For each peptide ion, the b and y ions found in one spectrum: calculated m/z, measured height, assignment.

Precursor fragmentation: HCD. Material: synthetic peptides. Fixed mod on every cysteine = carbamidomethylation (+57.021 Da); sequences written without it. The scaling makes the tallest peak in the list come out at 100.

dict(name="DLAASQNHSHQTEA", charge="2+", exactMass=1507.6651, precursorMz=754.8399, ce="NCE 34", mass=[219.098, 229.118, 300.155, 320.145, 371.193, 448.204, 458.225, 526.231, 531.242, 569.747, 585.263, 595.271, 605.266, 640.784, 645.795, 672.295, 697.326, 700.326, 710.316, 809.354, 837.385, 923.397, 924.417, 1051.455, 1061.476, 1138.487, 1189.534, 1209.524, 1280.561], abundance=[3, 100, 94, 9, 20, 7, 6, 2, 10, 12, 12, 30, 14, 19, 16, 11, 5, 2, 17, 13, 7, 11, 9, 6, 14, 26, 5, 17, 10], ion=["y2", "b2", "b3", "y3", "b4", "y4", "b5", "y9^2", "b10^2", "y10^2", "y5", "b11^2", "y11^2", "y12^2", "b12^2", "y6", "y13^2", "b7", "b13^2", "y7", "b8", "y8", "b9", "y9", "b10", "y10", "b11", "y11", "y12"])

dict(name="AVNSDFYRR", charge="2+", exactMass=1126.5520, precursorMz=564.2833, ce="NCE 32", mass=[171.113, 175.119, 285.156, 321.180, 331.220, 372.188, 378.693, 422.209, 479.230, 487.215, 494.283, 528.765, 634.283, 641.352, 756.379, 843.411, 953.448, 957.454], abundance=[35, 48, 13, 100, 3, 2, 4, 11, 48, 9, 4, 24, 2, 24, 6, 8, 18, 16], ion=["b2", "y1", "b3", "y4^2", "y2", "b4", "y5^2", "y6^2", "y7^2", "b5", "y3", "y8^2", "b6", "y4", "y5", "y6", "b8", "y7"])

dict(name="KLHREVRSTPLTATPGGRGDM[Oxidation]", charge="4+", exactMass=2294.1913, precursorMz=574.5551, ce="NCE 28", mass=[166.053, 353.153, 403.677, 439.930, 473.612, 497.291, 530.974, 551.224, 608.246, 659.391, 705.298, 709.915, 745.434, 795.957, 806.346], abundance=[2, 100, 10, 3, 11, 7, 15, 2, 8, 9, 47, 13, 39, 20, 2], ion=["y1", "y7^2", "y8^2", "b11^3", "b12^3", "b13^3", "b14^3", "y5", "y6", "b11^2", "y7", "b12^2", "b13^2", "b14^2", "y8"])

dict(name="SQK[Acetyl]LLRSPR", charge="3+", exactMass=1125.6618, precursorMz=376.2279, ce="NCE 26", mass=[175.119, 216.098, 258.156, 272.172, 314.698, 359.204, 371.240, 386.203, 456.293, 520.322], abundance=[1, 6, 4, 1, 12, 3, 26, 2, 100, 21], ion=["y1", "b2", "y4^2", "y2", "y5^2", "y3", "y6^2", "b3", "y7^2", "y8^2"])

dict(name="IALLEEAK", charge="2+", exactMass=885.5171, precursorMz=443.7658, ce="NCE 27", mass=[147.113, 185.128, 218.150, 298.213, 347.193, 351.705, 476.235, 589.319, 702.403, 773.440], abundance=[3, 83, 16, 15, 10, 11, 27, 45, 100, 69], ion=["y1", "b2", "y2", "b3", "y3", "y6^2", "y4", "y5", "y6", "y7"])

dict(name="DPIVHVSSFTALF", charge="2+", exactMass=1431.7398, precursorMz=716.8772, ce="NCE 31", mass=[166.086, 279.170, 326.171, 425.239, 542.277, 562.298, 577.796, 661.367, 835.431, 982.499, 1083.547, 1154.584], abundance=[54, 75, 29, 20, 22, 25, 30, 41, 20, 24, 18, 100], ion=["y1", "y2", "b3", "b4", "b10^2", "b5", "b11^2", "b6", "b8", "b9", "b10", "b11"])

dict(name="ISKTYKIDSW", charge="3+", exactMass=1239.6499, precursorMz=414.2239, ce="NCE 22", mass=[201.123, 205.097, 292.129, 417.758, 475.271, 518.787, 520.774, 564.290, 593.329, 648.335, 721.424, 811.398, 912.446], abundance=[4, 17, 5, 2, 7, 20, 5, 100, 2, 2, 2, 2, 9], ion=["b2", "y1", "y2", "b7^2", "b8^2", "b9^2", "y8^2", "y9^2", "b5", "y5", "b6", "y6", "y7"])